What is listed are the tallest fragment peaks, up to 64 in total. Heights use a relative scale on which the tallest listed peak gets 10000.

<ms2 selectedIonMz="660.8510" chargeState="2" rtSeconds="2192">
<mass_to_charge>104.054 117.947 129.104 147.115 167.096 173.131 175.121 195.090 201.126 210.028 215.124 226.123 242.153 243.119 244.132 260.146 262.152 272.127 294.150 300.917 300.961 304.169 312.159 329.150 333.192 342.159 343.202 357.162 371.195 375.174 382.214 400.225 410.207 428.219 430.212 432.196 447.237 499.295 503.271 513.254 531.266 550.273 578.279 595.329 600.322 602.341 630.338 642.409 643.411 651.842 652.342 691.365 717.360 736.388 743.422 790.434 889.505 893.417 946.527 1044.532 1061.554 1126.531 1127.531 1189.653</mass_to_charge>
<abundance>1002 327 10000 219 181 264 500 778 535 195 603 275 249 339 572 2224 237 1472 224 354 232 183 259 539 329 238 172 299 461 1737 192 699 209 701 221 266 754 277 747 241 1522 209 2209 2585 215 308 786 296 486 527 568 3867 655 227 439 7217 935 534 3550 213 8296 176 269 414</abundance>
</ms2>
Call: MKDGVVIMNASR, secure, 99%
Modified residues: none; Error: +14.0 ppm; Intensity explained: 69%; Backbone bonds with an ion: 11 of 11; Precursor neutral mass: 1319.687 Da; Order taken from the database: none
Marked peaks: 104.054 = imm(M); 175.121 = y1; 243.119 = b2-NH3; 244.132 = KD internal; 260.146 = b2; 262.152 = y2; 272.127 = DGV internal; 333.192 = y3; 357.162 = b3-H2O; 371.195 = DGVV internal; 375.174 = b3; 400.225 = KDGV internal; 430.212 = y4-NH3; 432.196 = b4; 447.237 = y4; 503.271 = a5; 513.254 = b5-H2O; 531.266 = b5; 578.279 = y5; 595.329 = y11++; 602.341 = a6; 630.338 = b6; 651.842 = prec-H2O++; 652.342 = prec-NH3++; 691.365 = y6; 743.422 = b7; 790.434 = y7; 889.505 = y8; 946.527 = y9; 1044.532 = y10-NH3; 1061.554 = y10; 1189.653 = y11

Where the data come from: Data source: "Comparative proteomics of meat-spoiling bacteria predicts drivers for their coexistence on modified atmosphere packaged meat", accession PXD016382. The sample: material: bacterial cells; medium: meat simulation medium; time: exponential growth phase. Protease used: trypsin. The spectra come from Q Exactive HF-X, and fragmentation was by HCD.